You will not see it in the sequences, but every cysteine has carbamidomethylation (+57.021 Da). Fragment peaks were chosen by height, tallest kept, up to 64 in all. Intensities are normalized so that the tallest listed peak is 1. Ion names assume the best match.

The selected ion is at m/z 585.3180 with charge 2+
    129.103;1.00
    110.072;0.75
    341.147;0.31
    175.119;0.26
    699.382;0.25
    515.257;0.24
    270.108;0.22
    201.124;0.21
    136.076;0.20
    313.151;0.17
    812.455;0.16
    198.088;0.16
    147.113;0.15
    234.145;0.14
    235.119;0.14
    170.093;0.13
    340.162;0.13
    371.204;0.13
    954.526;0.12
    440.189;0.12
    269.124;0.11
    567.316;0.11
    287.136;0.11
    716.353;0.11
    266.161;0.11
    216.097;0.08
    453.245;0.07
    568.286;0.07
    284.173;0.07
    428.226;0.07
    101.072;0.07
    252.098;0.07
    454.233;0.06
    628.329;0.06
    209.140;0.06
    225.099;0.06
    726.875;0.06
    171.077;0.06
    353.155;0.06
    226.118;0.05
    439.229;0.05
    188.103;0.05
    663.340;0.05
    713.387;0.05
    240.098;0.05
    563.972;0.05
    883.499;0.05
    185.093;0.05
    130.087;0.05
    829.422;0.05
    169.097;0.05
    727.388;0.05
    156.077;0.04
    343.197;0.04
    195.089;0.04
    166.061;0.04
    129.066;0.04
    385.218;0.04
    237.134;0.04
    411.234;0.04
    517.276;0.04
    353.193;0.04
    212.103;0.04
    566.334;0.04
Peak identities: a1 = 101.072; imm H = 110.072; y1-H2O = 129.103; y1-NH3 = 130.087; y1 = 147.113; a2 = 188.103; internal GH = 195.089; b2-H2O = 198.088; b2 = 216.097; internal HS = 225.099; y2 = 234.145; b3-H2O = 269.124; b3-NH3 = 270.108; b3 = 287.136; b4-H2O = 340.162; b4-NH3 = 341.147; internal SAAL = 343.197; internal ASGH = 353.155; y3-H2O = 353.193; y3 = 371.204; y4 = 428.226; b5-H2O = 453.245; b5-NH3 = 454.233; y5 = 515.257; b6-H2O = 566.334; b6-NH3 = 567.316; y6-H2O = 568.286; y7 = 699.382; y8 = 812.455; y9 = 883.499
Putative peptide: QSAALIASGHSK [high, 99%]
Mass error: +1.2 ppm
Matched intensity: 64%
Backbone bonds with an ion: 9 of 11
From protein: Eukaryotic translation initiation factor 3 subunit A (eif3a, Q7RWT1)
Taxon: Neurospora crassa
Observed mass: 1168.621 Da
Order not fixed by the main ion series: Q1-S2, I6-A7

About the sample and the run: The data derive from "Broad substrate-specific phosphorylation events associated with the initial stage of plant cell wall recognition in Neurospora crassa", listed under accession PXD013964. Sample source (organism): Neurospora crassa. Sample conditions: strain: FGSC 2489; genotype: wild type; medium: Vogel's salts, pre-grown on 2% sucrose; treatment: D-galacturonic acid + L-rhamnose; dose: 1 mM each; time: 2 minute. The protease used was trypsin. Run on Q Exactive.